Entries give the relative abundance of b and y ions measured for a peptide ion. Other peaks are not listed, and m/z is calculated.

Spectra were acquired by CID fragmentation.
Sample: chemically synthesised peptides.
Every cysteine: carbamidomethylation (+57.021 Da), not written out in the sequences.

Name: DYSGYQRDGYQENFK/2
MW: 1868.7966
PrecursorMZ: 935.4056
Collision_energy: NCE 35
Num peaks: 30
294.181 20 y2+
408.224 60 y3+
537.267 30 y4+
586.214 20 b5+
642.802 10 y10++
665.325 20 y5+
714.273 10 b6+
724.334 20 y11++
731.797 20 b12++
752.844 70 y12++
788.819 20 b13++
796.360 130 y13++
828.389 20 y6+
862.353 70 b14++
870.374 100 b7+
877.892 999 y14++
885.410 230 y7+
985.401 250 b8+
1000.437 50 y8+
1042.422 30 b9+
1156.538 50 y9+
1205.486 110 b10+
1284.597 30 y10+
1333.544 110 b11+
1447.660 10 y11+
1462.587 150 b12+
1504.682 10 y12+
1576.630 90 b13+
1591.714 10 y13+
1723.698 50 b14+

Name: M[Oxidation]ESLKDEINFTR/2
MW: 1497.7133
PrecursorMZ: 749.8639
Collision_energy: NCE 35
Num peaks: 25
276.167 10 y2+
277.085 10 b2+
390.206 70 y6++
423.235 140 y3+
425.187 20 b7++
447.719 10 y7++
481.729 60 b8++
511.767 30 y8++
537.278 310 y4+
538.750 110 b9++
568.309 20 y9++
611.825 70 y10++
650.362 999 y5+
662.808 30 b11++
676.346 60 y11++
720.323 70 b6+
849.366 699 b7+
894.432 10 y7+
962.450 130 b8+
1022.527 20 y8+
1076.493 240 b9+
1135.611 10 y9+
1222.643 20 y10+
1223.561 20 b10+
1324.609 30 b11+

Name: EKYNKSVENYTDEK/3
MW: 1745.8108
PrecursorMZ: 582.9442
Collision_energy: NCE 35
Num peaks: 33
246.619 20 y4++
258.145 300 b2+
276.155 609 y2+
328.150 60 y5++
332.177 30 b5++
375.693 20 b6++
385.172 200 y6++
391.182 210 y3+
421.208 70 b3+
425.227 120 b7++
449.693 180 y7++
489.748 340 b8++
492.230 749 y4+
499.227 140 y8++
535.251 30 b4+
542.743 180 y9++
546.770 220 b9++
606.791 60 y10++
628.301 200 b10++
655.293 609 y5+
663.346 210 b5+
678.825 70 b11++
736.339 509 b12++
745.344 370 y12++
750.378 110 b6+
769.336 999 y6+
800.860 120 b13++
809.391 110 y13++
849.446 90 b7+
898.379 889 y7+
978.489 90 b8+
997.447 60 y8+
1084.479 80 y9+

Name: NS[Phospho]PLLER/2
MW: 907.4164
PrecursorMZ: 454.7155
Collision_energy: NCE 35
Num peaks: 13
175.119 150 y1+
265.668 20 y4++
282.049 569 b2+
304.162 539 y2+
314.195 200 y5++
397.694 689 y6++
417.246 310 y3+
492.185 80 b4+
530.330 70 y4+
605.269 100 b5+
627.382 999 y5+
734.312 70 b6+
794.381 20 y6+

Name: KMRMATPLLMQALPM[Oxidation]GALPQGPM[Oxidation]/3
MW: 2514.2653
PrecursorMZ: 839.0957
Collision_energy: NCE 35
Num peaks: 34
263.106 80 y2+
320.127 90 y3+
416.244 20 b3+
465.257 30 b8++
521.799 120 b9++
545.239 300 y5+
547.284 40 b4+
587.319 200 b10++
618.321 20 b5+
651.348 120 b11++
658.323 50 y6+
686.867 220 b12++
719.369 60 b6+
729.360 50 y7+
743.409 729 b13++
786.381 60 y8+
791.935 70 b14++
816.422 70 b7+
865.453 30 b15++
929.506 120 b8+
933.417 20 y9+
986.024 999 b18++
1030.470 330 y10+
1034.551 30 b19++
1042.590 30 b9+
1098.580 689 b20++
1127.091 629 b21++
1128.572 400 y21++
1143.554 60 y11+
1175.617 20 b22++
1194.092 20 y22++
1214.591 30 y12+
1342.649 60 y13+
1473.690 30 y14+

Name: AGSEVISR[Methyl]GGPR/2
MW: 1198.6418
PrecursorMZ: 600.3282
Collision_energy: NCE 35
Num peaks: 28
175.119 40 y1+
216.098 60 b3+
272.172 80 y2+
322.185 30 y6++
329.193 140 y3+
345.140 140 b4+
378.727 30 y7++
386.215 689 y4+
407.725 80 b8++
428.262 999 y8++
436.235 50 b9++
444.209 210 b5+
464.746 20 b10++
492.783 80 y9++
513.272 80 b11++
536.299 200 y10++
556.331 120 y5+
557.293 170 b6+
564.810 140 y11++
643.363 60 y6+
644.325 140 b7+
756.448 50 y7+
814.442 220 b8+
855.516 40 y8+
871.463 110 b9+
928.485 280 b10+
984.559 10 y9+
1025.537 180 b11+

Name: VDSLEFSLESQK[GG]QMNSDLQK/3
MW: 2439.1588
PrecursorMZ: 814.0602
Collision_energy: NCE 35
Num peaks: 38
275.171 10 y2+
302.135 40 b3+
352.682 10 y6++
388.255 50 y3+
415.219 30 b4+
482.232 30 y8++
503.282 40 y4+
544.261 70 b5+
590.314 60 y5+
603.301 210 y9++
667.330 90 y10++
691.330 80 b6+
704.357 160 y6+
710.846 390 y11++
739.362 80 b12++
775.367 350 y12++
778.362 60 b7+
803.391 70 b13++
831.909 200 y13++
835.398 170 y7+
868.912 40 b14++
875.425 190 y14++
891.446 40 b8+
925.933 20 b15++
948.960 410 y15++
963.456 100 y8+
1013.481 999 y16++
1020.488 50 b9+
1026.963 20 b17++
1070.023 210 y17++
1083.505 20 b18++
1107.520 20 b10+
1113.539 649 y18++
1147.534 50 b19++
1171.052 50 y19++
1205.594 20 y9+
1235.579 30 b11+
1420.685 10 y11+

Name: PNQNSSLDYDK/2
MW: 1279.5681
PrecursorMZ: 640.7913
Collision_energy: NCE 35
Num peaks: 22
212.103 220 b2+
262.140 180 y2+
340.162 230 b3+
414.193 10 y7++
425.203 999 y3+
454.204 140 b4+
471.214 20 y8++
535.243 60 y9++
540.230 549 y4+
541.237 190 b5+
592.265 200 y10++
628.269 60 b6+
653.314 170 y5+
740.346 410 y6+
741.353 160 b7+
827.378 559 y7+
856.380 789 b8+
941.421 529 y8+
1019.443 110 b9+
1069.480 440 y9+
1134.470 460 b10+
1183.523 240 y10+

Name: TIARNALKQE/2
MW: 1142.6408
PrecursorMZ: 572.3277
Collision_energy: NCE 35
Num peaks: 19
215.139 20 b2+
276.119 110 y2+
370.724 20 b7++
404.214 140 y3+
429.743 20 y7++
434.772 20 b8++
442.277 40 b4+
465.262 80 y8++
498.801 979 b9++
517.298 50 y4+
521.804 50 y9++
556.320 50 b5+
627.357 90 b6+
702.378 20 y6+
740.441 460 b7+
858.479 10 y7+
868.536 999 b8+
929.516 120 y8+
996.595 30 b9+

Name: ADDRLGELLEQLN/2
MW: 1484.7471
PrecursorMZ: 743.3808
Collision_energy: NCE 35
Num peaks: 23
246.145 60 y2+
374.203 50 y3+
458.199 30 b4+
492.261 20 b9++
503.246 80 y4+
556.783 60 b10++
571.283 90 b5+
592.835 10 y10++
616.330 140 y5+
620.812 390 b11++
628.305 50 b6+
650.349 40 y11++
677.354 999 b12++
729.414 90 y6+
757.348 150 b7+
858.457 20 y7+
870.432 220 b8+
915.478 50 y8+
983.516 440 b9+
1028.562 30 y9+
1112.558 240 b10+
1240.617 220 b11+
1353.701 30 b12+

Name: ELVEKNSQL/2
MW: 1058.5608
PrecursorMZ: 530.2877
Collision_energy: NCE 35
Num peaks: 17
243.134 347 b2+
260.160 102 y2+
342.202 143 b3+
347.193 61 y3+
357.195 41 b6++
400.711 285 b7++
409.224 489 y7++
461.235 122 y4+
464.740 612 b8++
465.766 61 y8++
471.245 122 b4+
589.330 632 y5+
599.340 41 b5+
718.373 999 y6+
800.415 143 b7+
817.441 612 y7+
928.473 102 b8+

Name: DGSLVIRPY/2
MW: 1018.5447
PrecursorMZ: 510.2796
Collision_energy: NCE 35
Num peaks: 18
173.056 20 b2+
260.088 100 b3+
279.134 579 y2+
324.197 180 y5++
371.216 20 b7++
373.172 160 b4+
380.739 60 y6++
419.743 30 b8++
424.255 80 y7++
435.235 410 y3+
452.766 50 y8++
472.240 659 b5+
548.319 999 y4+
585.324 230 b6+
647.388 509 y5+
741.425 639 b7+
760.472 110 y6+
847.504 10 y7+

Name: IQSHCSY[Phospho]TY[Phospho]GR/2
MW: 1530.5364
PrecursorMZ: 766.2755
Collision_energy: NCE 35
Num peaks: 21
232.140 20 y2+
242.150 40 b2+
329.182 20 b3+
466.241 100 b4+
475.170 60 y3+
533.659 20 y7++
576.218 120 y4+
602.188 450 y8++
626.271 170 b5+
645.704 999 y9++
650.709 60 b9++
713.304 90 b6+
819.247 110 y5+
906.279 360 y6+
956.333 90 b7+
1057.381 20 b8+
1066.310 130 y7+
1203.369 120 y8+
1290.401 270 y9+
1300.411 10 b9+
1357.432 20 b10+